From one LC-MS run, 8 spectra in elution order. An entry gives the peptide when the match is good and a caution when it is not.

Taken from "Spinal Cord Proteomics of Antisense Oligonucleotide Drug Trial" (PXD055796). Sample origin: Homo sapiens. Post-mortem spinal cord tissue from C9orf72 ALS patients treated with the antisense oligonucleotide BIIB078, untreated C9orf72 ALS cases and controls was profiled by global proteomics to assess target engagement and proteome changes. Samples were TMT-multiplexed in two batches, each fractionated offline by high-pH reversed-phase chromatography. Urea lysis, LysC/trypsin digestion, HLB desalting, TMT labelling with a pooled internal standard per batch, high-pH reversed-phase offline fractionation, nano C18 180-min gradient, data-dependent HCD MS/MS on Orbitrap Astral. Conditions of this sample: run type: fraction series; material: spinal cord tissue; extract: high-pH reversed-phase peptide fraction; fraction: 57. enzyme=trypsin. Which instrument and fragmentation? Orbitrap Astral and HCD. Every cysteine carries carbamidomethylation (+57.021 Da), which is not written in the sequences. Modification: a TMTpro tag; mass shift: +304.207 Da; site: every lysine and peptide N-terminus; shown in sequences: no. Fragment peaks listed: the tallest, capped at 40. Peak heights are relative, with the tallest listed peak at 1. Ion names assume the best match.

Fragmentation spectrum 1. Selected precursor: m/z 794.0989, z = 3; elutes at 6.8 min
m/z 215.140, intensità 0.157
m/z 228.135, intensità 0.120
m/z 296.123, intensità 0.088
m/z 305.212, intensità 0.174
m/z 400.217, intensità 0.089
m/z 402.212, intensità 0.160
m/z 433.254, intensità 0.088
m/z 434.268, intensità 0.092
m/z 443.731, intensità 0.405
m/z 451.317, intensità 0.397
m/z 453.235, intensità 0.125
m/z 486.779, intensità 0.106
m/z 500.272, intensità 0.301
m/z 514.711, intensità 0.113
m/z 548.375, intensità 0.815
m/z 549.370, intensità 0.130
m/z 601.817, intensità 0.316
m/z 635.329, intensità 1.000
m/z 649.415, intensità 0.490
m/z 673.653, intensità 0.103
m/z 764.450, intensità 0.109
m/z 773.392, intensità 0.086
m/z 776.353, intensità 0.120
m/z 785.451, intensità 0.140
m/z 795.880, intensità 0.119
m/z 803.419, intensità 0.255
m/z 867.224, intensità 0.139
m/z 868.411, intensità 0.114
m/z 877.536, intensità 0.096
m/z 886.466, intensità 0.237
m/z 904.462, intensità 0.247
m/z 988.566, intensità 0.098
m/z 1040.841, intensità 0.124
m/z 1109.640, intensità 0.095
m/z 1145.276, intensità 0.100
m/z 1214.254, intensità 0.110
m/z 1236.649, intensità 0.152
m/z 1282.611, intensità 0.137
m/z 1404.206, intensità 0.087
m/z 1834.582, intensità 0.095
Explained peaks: y1 = 451.32, y2 = 548.38, y3 = 649.42, y4 = 764.45, y5 = 877.54, b3 = 635.33, b5 = 803.42, b6 = 904.46, y6-H2O = 988.57, b6-H2O = 886.47, internal TI = 215.14, internal IN = 228.14, internal ATIN = 400.22, intact tag = 305.21
Candidates, best first:
1. ESNPATINAATELDTPK, probability 99%
Chemical formula: C90[13C]14H172N22[15N]4O36
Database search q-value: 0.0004
Protein's organism: Homo sapiens

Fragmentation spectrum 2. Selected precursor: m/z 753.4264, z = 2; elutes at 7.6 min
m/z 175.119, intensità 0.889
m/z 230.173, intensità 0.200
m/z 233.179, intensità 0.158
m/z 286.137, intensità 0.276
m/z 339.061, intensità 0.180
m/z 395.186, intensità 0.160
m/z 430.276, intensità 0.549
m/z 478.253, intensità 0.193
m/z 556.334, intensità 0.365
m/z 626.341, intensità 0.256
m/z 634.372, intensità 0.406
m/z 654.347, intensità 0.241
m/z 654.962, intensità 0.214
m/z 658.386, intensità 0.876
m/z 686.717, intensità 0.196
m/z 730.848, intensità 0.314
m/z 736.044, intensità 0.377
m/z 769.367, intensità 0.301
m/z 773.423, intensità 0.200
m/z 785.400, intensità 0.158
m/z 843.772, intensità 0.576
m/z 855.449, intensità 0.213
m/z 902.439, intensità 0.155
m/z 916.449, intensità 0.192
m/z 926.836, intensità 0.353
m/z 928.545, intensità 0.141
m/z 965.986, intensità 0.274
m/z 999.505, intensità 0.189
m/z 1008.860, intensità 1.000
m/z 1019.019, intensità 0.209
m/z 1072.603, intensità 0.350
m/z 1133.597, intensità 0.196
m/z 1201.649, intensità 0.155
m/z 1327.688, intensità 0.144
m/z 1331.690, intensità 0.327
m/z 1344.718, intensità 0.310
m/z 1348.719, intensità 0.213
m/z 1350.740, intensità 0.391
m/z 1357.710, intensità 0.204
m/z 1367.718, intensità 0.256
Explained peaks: y1 = 175.12, y4 = 430.28, y6 = 658.39, y7 = 773.42, y10 = 1072.60, b3 = 634.37, b8 = 1133.60, y8-NH3 = 855.45, internal VEG = 286.14
Candidates, best first:
1. ESIVDVEGVVR, probability 99%
Chemical formula: C59[13C]7H113N15[15N]2O22
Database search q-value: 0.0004
Protein's organism: Homo sapiens

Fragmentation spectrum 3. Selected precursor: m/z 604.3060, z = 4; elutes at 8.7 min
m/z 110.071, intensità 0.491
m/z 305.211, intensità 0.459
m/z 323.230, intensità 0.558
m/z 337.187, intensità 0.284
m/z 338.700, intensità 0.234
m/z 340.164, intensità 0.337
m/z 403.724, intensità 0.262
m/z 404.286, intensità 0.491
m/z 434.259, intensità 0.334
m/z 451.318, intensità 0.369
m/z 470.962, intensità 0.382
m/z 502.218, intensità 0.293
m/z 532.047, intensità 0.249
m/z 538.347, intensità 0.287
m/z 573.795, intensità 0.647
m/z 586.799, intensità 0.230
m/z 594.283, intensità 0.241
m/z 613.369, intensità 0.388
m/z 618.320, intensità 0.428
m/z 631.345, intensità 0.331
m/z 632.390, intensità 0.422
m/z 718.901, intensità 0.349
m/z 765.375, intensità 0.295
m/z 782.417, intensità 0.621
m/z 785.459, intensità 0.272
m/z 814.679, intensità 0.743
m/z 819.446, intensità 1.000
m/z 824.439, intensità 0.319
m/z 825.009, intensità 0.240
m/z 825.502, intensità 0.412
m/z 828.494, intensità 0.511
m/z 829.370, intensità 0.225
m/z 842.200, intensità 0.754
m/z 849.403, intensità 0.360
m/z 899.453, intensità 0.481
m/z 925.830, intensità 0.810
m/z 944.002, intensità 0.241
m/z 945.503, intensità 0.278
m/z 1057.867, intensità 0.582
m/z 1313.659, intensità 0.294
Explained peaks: y5 = 618.32, b2 = 594.28
Candidates, best first:
1. CEPPDAVVWPQNVEQVSR, probability 60%
2. anything else, probability 40%

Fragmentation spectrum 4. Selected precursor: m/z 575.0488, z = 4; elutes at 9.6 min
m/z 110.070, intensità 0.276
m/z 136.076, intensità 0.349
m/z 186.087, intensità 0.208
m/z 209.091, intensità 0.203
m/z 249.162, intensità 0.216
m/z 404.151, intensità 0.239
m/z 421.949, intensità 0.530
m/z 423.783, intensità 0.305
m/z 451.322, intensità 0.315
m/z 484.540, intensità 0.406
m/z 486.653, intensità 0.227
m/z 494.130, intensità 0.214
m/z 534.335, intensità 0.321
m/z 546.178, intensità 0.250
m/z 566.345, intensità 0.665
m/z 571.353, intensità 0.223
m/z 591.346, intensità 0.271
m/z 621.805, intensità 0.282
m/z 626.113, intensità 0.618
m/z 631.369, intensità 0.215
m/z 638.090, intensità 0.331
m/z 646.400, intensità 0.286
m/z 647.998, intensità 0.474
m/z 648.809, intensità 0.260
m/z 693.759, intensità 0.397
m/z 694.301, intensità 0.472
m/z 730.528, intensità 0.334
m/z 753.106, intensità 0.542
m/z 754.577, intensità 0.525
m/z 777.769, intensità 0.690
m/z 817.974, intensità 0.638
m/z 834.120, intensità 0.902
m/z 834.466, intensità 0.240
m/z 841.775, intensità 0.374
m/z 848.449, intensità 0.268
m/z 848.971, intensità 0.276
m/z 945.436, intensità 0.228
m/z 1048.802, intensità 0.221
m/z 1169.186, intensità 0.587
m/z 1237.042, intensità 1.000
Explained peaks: y1 = 451.32, y2 = 566.35, b4 = 591.35, b7 = 834.47, imm. Y = 136.08
Candidates, best first:
1. AAGSGVSDYDYLDLDK, probability 90%
Chemical formula: C89[13C]14H159N19[15N]4O35
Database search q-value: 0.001
Protein's organism: Homo sapiens

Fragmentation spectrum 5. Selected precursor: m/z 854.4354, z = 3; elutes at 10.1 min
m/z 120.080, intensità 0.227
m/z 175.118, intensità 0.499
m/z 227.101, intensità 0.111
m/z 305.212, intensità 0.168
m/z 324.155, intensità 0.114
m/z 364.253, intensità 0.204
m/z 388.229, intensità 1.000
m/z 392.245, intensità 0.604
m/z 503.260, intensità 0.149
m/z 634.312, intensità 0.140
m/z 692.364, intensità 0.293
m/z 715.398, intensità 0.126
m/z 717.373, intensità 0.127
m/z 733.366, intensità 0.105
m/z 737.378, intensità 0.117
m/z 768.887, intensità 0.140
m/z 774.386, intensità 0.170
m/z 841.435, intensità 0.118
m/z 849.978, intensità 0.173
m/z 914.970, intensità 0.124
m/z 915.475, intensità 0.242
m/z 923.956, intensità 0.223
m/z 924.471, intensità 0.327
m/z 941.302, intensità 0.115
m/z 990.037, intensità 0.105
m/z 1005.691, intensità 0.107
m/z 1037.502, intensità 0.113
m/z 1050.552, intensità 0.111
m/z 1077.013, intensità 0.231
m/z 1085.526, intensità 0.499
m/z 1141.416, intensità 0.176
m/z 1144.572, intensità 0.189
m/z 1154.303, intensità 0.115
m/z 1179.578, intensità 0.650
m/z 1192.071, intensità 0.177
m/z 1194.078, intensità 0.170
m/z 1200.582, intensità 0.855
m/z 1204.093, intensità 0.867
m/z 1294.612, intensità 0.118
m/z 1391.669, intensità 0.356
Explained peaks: y1 = 175.12, y3 = 388.23, y4 = 503.26, y6 = 733.37, y9 = 1050.55, y10 = 1179.58, y11 = 1294.61, y12 = 1391.67, y13^2 = 774.39, y16^2 = 923.96, y19^2 = 1085.53, b1 = 392.25, b4 = 715.40, b13^2 = 841.44, b14^2 = 914.97, b18^2 = 1144.57, b19^2 = 1194.08, y19-NH3^2 = 1077.01, a1 = 364.25, internal PE = 227.10, internal PPE = 324.16, imm. F = 120.08, intact tag = 305.21, b14^2+i = 915.48
Candidates, best first:
1. SPPELGERPDELGFVMDNVR, probability 99%
Chemical formula: C105[13C]7H178N28[15N]2O36S
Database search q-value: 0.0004
Protein's organism: Homo sapiens

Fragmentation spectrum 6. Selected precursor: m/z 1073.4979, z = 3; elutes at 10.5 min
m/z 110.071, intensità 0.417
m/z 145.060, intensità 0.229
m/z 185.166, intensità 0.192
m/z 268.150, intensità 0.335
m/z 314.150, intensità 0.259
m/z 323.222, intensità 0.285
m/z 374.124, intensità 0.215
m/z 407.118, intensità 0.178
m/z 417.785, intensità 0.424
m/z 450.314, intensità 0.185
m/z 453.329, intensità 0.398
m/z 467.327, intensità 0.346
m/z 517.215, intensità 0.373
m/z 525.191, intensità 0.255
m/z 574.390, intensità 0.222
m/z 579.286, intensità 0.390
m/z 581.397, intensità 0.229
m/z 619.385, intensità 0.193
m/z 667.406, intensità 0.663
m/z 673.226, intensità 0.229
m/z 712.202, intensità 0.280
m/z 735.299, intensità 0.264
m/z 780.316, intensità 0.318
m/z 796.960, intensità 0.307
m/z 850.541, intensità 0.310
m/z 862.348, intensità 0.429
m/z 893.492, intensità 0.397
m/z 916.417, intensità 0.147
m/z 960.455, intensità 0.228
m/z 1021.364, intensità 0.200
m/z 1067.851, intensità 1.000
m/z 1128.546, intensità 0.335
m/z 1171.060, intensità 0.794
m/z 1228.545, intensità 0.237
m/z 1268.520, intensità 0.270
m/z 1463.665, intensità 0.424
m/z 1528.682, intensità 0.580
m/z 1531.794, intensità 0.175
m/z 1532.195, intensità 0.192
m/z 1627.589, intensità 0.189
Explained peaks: y6 = 780.32, y10 = 1268.52, y13 = 1627.59, b2^2 = 417.79, b3^2 = 467.33, b6^2 = 667.41, y4-NH3 = 517.22, y7-NH3 = 862.35
Candidates, best first:
1. KPVWVDEEDEDEEMVDMMNNR, probability 90%
Chemical formula: C123[13C]14H214N30[15N]4O48S3
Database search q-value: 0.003
Protein's organism: Homo sapiens

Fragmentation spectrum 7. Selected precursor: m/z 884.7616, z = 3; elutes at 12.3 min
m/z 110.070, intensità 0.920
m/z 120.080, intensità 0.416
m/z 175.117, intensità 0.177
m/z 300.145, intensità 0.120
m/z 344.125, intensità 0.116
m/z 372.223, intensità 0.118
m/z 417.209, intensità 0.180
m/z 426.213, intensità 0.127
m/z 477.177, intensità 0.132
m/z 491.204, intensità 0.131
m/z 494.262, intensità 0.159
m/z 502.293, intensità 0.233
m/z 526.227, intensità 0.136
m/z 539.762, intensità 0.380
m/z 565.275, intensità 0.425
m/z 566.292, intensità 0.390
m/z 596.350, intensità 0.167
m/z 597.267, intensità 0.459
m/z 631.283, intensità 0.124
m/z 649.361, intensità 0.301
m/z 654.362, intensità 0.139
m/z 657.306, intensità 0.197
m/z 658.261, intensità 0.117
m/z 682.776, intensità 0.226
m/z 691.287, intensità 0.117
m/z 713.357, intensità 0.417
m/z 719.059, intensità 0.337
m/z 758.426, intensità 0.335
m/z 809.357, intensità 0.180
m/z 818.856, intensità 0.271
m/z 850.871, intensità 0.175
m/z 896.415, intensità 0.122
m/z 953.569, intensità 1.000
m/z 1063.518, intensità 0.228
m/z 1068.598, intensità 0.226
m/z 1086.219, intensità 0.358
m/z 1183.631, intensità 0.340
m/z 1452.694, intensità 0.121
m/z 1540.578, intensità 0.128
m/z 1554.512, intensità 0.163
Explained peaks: y1 = 175.12, y6^2 = 372.22, y8 = 953.57, y9 = 1068.60, y10 = 1183.63, b2 = 566.29, b3 = 713.36, b6^2 = 539.76, b7^2 = 597.27, b2-CH4SO = 502.29, b3-CH4SO = 649.36, internal PMD = 344.13, imm. H = 110.07, imm. F = 120.08
Candidates, best first:
1. NM(+15.99)FHPMDFEDDPLVLNEIR, probability 99%
Chemical formula: C111[13C]7H179N27[15N]2O36S2
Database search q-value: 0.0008
Protein's organism: Homo sapiens

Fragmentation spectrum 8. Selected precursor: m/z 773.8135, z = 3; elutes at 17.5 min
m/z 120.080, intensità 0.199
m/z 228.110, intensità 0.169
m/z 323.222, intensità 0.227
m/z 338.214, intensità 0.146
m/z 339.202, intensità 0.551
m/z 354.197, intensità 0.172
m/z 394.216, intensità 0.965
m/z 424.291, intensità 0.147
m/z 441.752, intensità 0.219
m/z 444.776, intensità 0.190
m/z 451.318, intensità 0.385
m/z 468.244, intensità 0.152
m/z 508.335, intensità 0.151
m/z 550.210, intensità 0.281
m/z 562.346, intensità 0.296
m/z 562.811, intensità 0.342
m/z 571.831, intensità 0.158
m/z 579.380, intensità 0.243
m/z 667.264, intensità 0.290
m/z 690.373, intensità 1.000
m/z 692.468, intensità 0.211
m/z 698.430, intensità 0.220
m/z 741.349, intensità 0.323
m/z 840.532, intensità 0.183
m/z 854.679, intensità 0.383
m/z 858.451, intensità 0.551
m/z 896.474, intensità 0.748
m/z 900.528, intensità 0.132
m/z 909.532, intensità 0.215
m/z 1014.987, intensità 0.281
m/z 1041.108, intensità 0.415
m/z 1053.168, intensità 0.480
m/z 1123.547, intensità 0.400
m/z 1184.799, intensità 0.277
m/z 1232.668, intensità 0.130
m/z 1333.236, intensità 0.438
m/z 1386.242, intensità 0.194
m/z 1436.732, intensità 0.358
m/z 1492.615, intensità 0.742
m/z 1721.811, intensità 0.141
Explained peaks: y1 = 451.32, y2 = 579.38, y3 = 692.47, b3 = 690.37, b5 = 900.53, y2-NH3 = 562.35, imm. F = 120.08
Candidates, best first:
1. QQEPIQILLIFLQK, probability 90%
Chemical formula: C97[13C]14H185N21[15N]4O27
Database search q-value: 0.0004
Protein's organism: Homo sapiens